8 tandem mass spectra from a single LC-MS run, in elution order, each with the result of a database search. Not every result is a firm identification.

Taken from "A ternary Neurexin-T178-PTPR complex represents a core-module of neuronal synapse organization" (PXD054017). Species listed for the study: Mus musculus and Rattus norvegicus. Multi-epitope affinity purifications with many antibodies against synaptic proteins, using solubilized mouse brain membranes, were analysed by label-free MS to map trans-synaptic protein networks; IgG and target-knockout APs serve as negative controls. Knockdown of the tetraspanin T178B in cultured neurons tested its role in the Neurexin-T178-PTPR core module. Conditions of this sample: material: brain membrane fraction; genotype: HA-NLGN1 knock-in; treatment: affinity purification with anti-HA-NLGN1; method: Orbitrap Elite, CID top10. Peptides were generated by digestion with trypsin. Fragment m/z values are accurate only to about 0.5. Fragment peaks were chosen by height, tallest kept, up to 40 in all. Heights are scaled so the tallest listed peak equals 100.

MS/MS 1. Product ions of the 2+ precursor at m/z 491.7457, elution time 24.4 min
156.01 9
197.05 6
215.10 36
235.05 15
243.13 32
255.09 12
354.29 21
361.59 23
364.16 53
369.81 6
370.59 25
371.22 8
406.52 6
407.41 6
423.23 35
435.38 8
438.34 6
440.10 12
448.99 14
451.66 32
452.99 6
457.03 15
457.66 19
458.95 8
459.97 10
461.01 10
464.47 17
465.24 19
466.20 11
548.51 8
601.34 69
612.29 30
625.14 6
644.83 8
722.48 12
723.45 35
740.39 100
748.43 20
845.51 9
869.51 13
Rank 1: LEQEEVVH
Confidence: 0.99
Lower-ranked matches: none
Modified residues: none
Theoretical neutral mass: 981.4767 Da
Error: +0.1 ppm
Measured neutral mass: 981.477 Da
Explained peaks: y(6) at 740.39 | a(2) at 215.10 | b(2) at 243.13 | y(5) at 612.29 | y(3) at 354.29 | y(4)-H2O at 465.24 | y(7) at 869.51 | y(2) at 255.09 | y(1) at 156.01 | y(7)++ at 435.38 | b(3) at 371.22

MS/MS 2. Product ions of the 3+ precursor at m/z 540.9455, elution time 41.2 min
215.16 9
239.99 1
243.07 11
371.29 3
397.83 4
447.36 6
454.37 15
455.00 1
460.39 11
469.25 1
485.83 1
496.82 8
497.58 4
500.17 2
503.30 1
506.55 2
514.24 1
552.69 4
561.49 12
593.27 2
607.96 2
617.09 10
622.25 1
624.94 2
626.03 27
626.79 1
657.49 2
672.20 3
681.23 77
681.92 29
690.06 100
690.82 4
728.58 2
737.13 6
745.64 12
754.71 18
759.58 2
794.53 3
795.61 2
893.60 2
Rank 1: LEQEEVVHLQATD[Dehydrated]K
Confidence: 0.50
Lower-ranked matches: LEQEEVVHLQAT[Dehydrated]DK, probability 0.35
Localization is not certain.
Measured neutral mass: 1619.815 Da
Explained peaks for the first candidate: y(12)++ at 690.06 | y(12)-H2O++ or b(12)-NH3++ at 681.23 | y(11)++ at 626.03 | y(13)++ at 754.71 | y(13)-H2O++ at 745.64 | y(10)++ at 561.49 | y(12)+++ at 460.39 | y(11)-H2O++ at 617.09 | a(2) at 215.16 | y(9)++ at 496.82 | y(8)++ at 447.36 | y(7)++ at 397.83 | y(7) at 794.53 | b(3) at 371.29 | y(6) at 657.49 | y(8) at 893.60 | y(7) M+1 at 795.61

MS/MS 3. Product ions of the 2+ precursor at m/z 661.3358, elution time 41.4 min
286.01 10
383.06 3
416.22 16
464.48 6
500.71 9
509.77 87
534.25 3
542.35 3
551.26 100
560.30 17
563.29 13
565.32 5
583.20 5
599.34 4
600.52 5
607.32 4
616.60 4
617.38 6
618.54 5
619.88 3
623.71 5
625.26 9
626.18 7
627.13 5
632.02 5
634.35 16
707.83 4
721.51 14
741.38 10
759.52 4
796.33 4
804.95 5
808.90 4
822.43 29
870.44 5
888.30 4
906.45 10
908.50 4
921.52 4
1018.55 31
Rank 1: N[Deamidated]STPVTSAFPTAK
Confidence: 0.98
Lower-ranked matches: none
Modified residues: deamidation on N1
Theoretical neutral mass: 1320.6561 Da
Error: +0.7 ppm
Measured neutral mass: 1320.657 Da
Explained peaks: y(11)-H2O++ at 551.26 | y(10)++ at 509.77 | y(10) at 1018.55 | y(8) at 822.43 | y(11)++ at 560.30 | y(4) at 416.22 | y(6) at 634.35 | y(7) at 721.51 | y(5) at 563.29 | b(8)-H2O at 741.38 | b(9) at 906.45 | b(3)-H2O at 286.01 | y(10)-H2O++ at 500.71 | y(6)-NH3 at 617.38 | b(6)-H2O at 583.20 | y(9) at 921.52 | b(4)-H2O at 383.06

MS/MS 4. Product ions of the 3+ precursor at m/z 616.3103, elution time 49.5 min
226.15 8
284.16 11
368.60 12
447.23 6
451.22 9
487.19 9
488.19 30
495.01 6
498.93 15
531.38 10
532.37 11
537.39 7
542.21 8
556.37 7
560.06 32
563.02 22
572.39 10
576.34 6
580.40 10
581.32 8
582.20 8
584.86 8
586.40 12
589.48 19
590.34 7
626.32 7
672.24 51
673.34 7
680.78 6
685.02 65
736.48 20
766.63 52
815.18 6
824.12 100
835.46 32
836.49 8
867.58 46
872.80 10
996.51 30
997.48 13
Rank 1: LSDYFPKPYPNPE[Dehydrated]AAR
Confidence: 0.80
Lower-ranked matches: none
Measured neutral mass: 1845.909 Da
Explained peaks: y(14)++ at 824.12 | y(12)++ at 685.02 | y(13)++ at 766.63 | y(15)++ at 867.58 | y(9) at 996.51 | y(10)++ at 563.02 | y(7) at 736.48 | y(9)++ at 498.93 | y(9) M+1 at 997.48 | y(7)++ at 368.60 | a(4) or y(12)-H2O+++ at 451.22 | b(5) at 626.32 | b(9)++ at 556.37

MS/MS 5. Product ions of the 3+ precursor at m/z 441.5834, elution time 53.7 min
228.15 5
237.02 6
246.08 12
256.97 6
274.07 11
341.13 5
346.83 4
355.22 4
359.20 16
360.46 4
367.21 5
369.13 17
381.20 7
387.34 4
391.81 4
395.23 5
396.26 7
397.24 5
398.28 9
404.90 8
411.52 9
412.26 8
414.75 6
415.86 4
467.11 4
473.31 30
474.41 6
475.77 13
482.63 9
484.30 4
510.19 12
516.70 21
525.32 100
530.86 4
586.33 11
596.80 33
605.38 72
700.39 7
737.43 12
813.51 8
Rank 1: LC[Carbamidomethyl]VHLNLNLAR
Confidence: 0.99
Lower-ranked matches: none
Modified residues: carbamidomethylation on C2
Theoretical neutral mass: 1321.7289 Da
Error: -0.4 ppm
Measured neutral mass: 1321.728 Da
Explained peaks: y(9)++ at 525.32 | y(10)++ at 605.38 | y(10)-NH3++ or y(10)-H2O++ at 596.80 | y(4) at 473.31 | b(6)++ at 369.13 | y(3) at 359.20 | y(8)++ at 475.77 | b(4) at 510.19 | b(6) at 737.43 | y(2) at 246.08 | b(2) at 274.07 | y(5) at 586.33 | b(8)++ at 482.63 | y(7) at 813.51 | y(6) at 700.39 | y(4) M+1 at 474.41 | y(2)-H2O at 228.15 | b(3)-H2O at 355.22

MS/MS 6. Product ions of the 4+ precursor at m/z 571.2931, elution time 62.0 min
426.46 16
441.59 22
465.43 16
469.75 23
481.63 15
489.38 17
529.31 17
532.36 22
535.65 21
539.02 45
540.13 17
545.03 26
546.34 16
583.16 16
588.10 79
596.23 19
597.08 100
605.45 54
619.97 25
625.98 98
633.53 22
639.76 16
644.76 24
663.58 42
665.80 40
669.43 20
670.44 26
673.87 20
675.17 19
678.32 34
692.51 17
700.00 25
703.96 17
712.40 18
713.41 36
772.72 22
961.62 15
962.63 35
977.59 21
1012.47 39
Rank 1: IITHPNFNGN[Ammonia-loss]TLDNDIM[Oxidation]LIK
Confidence: 0.20
Lower-ranked matches: IITHPN[Ammonia-loss]FNGNTLDNDIM[Oxidation]LIK, probability 0.10; IITHPNFN[Ammonia-loss]GNTLDNDIM[Oxidation]LIK, probability 0.10
Localization is not certain.
Measured neutral mass: 2281.143 Da
Explained peaks for the first candidate: b(11)++ at 597.08 | b(18)++ at 1012.47 | y(5) at 633.53 | y(8) at 977.59 | y(10)++ at 596.23 | b(10)++ at 546.34 | b(4) at 465.43

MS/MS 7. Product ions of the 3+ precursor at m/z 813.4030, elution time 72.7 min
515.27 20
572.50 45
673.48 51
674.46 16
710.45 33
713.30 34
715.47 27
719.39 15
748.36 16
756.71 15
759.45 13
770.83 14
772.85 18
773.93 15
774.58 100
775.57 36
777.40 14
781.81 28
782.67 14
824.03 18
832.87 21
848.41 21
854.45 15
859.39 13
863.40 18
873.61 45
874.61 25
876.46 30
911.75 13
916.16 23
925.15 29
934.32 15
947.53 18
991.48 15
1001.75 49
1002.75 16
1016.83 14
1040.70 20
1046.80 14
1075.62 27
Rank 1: VVTFC[Trioxidation]DYAQNTFQVTTGGVVLK
Confidence: 0.35
Lower-ranked matches: none
Measured neutral mass: 2437.187 Da
Explained peaks: y(8) at 774.58 | y(7) at 673.48 | y(10) at 1001.75 | y(6) at 572.50 | y(9) at 873.61 | y(8) M+1 at 775.57 | b(6) at 713.30 | b(12)-H2O++ at 710.45 | b(7) at 876.46 | b(16)-H2O++ at 925.15 | b(9) at 1075.62 | y(9) M+1 at 874.61 | a(7) at 848.41 | b(14)++ at 832.87 | b(19)++ at 1040.70 | b(14)-H2O++ at 824.03 | b(8) at 947.53 | y(7) M+1 at 674.46 | y(10) M+1 at 1002.75 | b(12)++ at 719.39 | b(16)++ at 934.32

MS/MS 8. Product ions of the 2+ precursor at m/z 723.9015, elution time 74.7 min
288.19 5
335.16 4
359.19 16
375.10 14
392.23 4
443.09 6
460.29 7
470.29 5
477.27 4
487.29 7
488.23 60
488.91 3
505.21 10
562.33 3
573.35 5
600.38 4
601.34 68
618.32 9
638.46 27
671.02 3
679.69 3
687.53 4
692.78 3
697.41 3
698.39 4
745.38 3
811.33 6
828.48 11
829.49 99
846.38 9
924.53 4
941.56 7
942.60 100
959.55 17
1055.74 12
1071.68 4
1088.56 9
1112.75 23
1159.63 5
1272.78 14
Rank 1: GNYGLLDLIQ[Deamidated]ALR
Confidence: 0.99
Lower-ranked matches: none
Modified residues: deamidation on Q10
Theoretical neutral mass: 1445.7878 Da
Error: +0.4 ppm
Measured neutral mass: 1445.788 Da
Explained peaks: y(8) at 942.60 | y(7) at 829.49 | y(5) at 601.34 | y(4) or b(5)-NH3 at 488.23 | y(11)++ at 638.46 | y(10) at 1112.75 | b(9) at 959.55 | y(3) at 359.19 | b(12) at 1272.78 | b(4)-NH3 at 375.10 | y(9) at 1055.74 | b(8)-H2O at 828.48 | b(5) at 505.21 | b(8) at 846.38 | b(6) at 618.32 | b(10) at 1088.56 | b(9)-H2O at 941.56 | b(5)-H2O at 487.29 | b(11) at 1159.63 | y(4)-H2O at 470.29 | y(2) at 288.19 | b(6)-H2O at 600.38 | a(5) at 477.27 | b(3) at 335.16 | y(8)-H2O at 924.53 | b(4) at 392.23 | y(6)-NH3 at 697.41